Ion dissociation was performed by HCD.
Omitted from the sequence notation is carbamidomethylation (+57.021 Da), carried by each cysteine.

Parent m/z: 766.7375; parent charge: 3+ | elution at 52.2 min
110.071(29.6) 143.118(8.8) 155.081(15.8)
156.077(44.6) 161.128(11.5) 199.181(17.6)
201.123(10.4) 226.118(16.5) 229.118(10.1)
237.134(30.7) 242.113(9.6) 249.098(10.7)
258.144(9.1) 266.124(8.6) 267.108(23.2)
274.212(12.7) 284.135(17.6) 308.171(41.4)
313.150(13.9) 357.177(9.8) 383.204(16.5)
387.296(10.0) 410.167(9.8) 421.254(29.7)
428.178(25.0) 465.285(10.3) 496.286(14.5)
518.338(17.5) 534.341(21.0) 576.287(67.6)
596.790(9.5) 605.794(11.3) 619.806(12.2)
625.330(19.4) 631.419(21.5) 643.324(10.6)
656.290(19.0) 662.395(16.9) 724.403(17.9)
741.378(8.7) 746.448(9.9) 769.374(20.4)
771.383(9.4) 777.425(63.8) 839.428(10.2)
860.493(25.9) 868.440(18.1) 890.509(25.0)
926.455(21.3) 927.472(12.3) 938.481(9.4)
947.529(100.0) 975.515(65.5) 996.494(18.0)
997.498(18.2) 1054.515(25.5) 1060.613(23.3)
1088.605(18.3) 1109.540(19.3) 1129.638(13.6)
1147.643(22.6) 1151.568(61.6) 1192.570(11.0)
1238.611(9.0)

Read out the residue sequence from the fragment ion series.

For precursor m/z 766.7375 and charge 3+: neutral mass 2297.191 Da.

y ladder (C-terminus first), start = water + proton (19.018):
y1 156.077: +137.059 = H
y2 284.135: +128.058 = Q
y3 383.204: +99.069 = V
y4 496.286: +113.082 = L/I
y5 625.330: +129.044 = E
y6 724.403: +99.073 = V
y7 839.428: +115.025 = D
y8 926.455: +87.027 = S
y9 997.498: +71.043 = A
y10 1054.515: +57.017 = G
y11 1151.568: +97.053 = P
y12 1238.611: +87.043 = S
Last y -> MH+ (whole peptide): 1059.59 = an open gap

b ions read from the N-terminal end; the starting point is a proton (1.007):
b2 237.134: +236.127 = maybe H + V; order not shown
b3 308.171: +71.037 = A
b4 421.254: +113.083 = L/I
b5 534.341: +113.087 = L/I
b6 662.395: +128.054 = Q
b7 777.425: +115.030 = D
b8 890.509: +113.084 = L/I
b9 947.529: +57.020 = G
b10 1060.613: +113.084 = L/I
b11 1147.643: +87.030 = S

From these steps alone: (236.127 Da)ALLQDLGLSPGASDVELVQH. I and L are not distinguished.

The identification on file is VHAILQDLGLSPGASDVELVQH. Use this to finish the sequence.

236.127 Da is VH, whose residues add up to 236.127.
Peptide mass: 2297.202 Da (calculated).

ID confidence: 0.99
Marked peaks: y1 at 156.08, y2 at 284.14, y3 at 383.20, y4 at 496.29, y5 at 625.33, y6 at 724.40, y7 at 839.43, y8 at 926.46, y9 at 997.50, y10 at 1054.52, y11 at 1151.57, y11 2+ at 576.29, y12 at 1238.61, y12 2+ at 619.81, b2 at 237.13, b3 at 308.17, b4 at 421.25, b5 at 534.34, b6 at 662.40, b7 at 777.43, b8 at 890.51, b9 at 947.53, b10 at 1060.61, b11 at 1147.64, y2-H2O at 266.12, y2-NH3 at 267.11, b11-H2O at 1129.64, int(PG) at 155.08, int(LS) at 201.12, int(PGA) at 226.12, int(DL) at 229.12, int(SPG) at 242.11, int(GLS) at 258.14, int(SPGA) at 313.15, int(LQD) at 357.18, int(PGASD) at 428.18, imm. H at 110.07